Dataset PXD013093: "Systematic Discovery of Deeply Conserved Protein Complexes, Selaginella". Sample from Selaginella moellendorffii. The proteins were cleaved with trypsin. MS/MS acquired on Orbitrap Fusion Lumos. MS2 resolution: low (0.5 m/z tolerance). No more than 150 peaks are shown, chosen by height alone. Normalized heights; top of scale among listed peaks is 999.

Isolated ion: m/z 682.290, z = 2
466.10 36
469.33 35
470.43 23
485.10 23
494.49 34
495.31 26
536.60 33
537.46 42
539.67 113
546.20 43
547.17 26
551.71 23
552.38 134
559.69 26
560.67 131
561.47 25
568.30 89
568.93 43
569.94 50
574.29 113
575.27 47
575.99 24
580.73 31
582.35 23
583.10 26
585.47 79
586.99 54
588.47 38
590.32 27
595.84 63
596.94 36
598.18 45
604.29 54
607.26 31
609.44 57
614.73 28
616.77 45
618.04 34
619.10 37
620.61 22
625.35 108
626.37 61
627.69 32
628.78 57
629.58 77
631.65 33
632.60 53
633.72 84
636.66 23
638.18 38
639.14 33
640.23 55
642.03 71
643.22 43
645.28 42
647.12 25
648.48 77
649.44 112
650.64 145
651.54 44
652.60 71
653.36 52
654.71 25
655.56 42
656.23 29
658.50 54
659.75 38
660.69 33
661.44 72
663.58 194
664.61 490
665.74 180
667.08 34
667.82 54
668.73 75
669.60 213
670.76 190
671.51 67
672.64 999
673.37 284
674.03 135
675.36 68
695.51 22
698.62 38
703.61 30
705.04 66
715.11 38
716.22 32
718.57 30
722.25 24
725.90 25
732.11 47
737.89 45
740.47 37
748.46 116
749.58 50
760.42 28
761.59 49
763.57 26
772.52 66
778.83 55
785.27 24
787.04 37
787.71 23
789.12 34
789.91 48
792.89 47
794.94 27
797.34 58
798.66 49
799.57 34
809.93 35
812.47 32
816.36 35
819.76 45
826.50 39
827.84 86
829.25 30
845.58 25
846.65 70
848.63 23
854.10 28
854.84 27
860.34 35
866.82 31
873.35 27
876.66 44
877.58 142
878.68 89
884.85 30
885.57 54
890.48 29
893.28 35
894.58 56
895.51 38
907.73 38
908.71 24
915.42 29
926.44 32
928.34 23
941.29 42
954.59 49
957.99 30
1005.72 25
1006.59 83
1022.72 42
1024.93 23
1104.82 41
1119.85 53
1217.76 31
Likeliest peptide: EDLEEYM[Oxidation]QYK (0.90)
Chemical formula: C59H86N12O23S; Backbone bonds with an ion: 5 of 9; Precursor neutral mass: 1362.565 Da; Residues whose order the peaks leave open: E1-D2, M7-K10
Fragment matches: y8^2 (560.67); y4-17 (568.30); y4 (585.47); parent-18^2 (673.37); y5 (748.46); y5+i (749.58); y6 (877.58); y6+i (878.68); y7 (1006.59)